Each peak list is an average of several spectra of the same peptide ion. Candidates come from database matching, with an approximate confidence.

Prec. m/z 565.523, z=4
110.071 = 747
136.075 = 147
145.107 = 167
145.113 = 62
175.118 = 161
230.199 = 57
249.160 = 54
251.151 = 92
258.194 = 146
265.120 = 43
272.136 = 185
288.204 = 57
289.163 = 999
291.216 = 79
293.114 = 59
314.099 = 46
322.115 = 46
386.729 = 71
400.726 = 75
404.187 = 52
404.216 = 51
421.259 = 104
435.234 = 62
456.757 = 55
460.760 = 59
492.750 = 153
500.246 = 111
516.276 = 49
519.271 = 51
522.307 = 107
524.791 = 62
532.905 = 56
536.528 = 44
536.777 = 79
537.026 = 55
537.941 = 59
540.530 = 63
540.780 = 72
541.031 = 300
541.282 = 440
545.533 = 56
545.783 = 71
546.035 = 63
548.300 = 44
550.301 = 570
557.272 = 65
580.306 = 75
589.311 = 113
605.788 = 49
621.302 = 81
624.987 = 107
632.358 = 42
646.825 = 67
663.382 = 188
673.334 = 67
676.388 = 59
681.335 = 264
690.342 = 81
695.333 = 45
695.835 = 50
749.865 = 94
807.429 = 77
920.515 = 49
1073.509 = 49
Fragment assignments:
m/z 110.071: imm H
m/z 136.075: imm Y
m/z 145.107: tag ion
m/z 175.118: y1
m/z 230.199: a1
m/z 251.151: internal LH
m/z 258.194: b1
m/z 265.120: internal YE-CO
m/z 272.136: y2-NH3
m/z 289.163: y2
m/z 293.114: internal YE
m/z 400.726: b5²⁺
m/z 404.187: y3
m/z 404.216: y5²⁺
m/z 421.259: b2
m/z 435.234: b6-H3PO4²⁺
m/z 460.760: y6²⁺
m/z 492.750: b7-H3PO4²⁺
m/z 516.276: y7-NH3²⁺
m/z 519.271: internal MK[+144.1021]D
m/z 522.307: a3
m/z 524.791: y7²⁺
m/z 532.905: y11³⁺
m/z 541.031: parent-H3PO4⁴⁺
m/z 541.282: parent-H3PO4⁴⁺ 13C
m/z 550.301: b3
m/z 557.272: b8-H3PO4²⁺
m/z 580.306: y8-H2O²⁺
m/z 589.311: y8²⁺
m/z 621.302: b9-H3PO4²⁺
m/z 632.358: internal LMK[+144.1021]D
m/z 646.825: y9²⁺
m/z 663.382: b4
m/z 676.388: y4
m/z 681.335: y10-H3PO4²⁺
m/z 749.865: y11-H3PO4²⁺
m/z 807.429: y5
m/z 920.515: y6
Shortlist:
* [+144.1021]-IYELHS[+79.9663]DEQLMK[+144.1021]DNR: 0.99
Mods: an iTRAQ 4-plex tag on the N-terminus, phosphorylation on S6 and an iTRAQ 4-plex tag on K12
Calculated mass: 2258.0646 Da
Explained intensity: 79%
Bonds covered: 14 of 14

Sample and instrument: Sample origin: Plasmodium falciparum. Fragmented by HCD.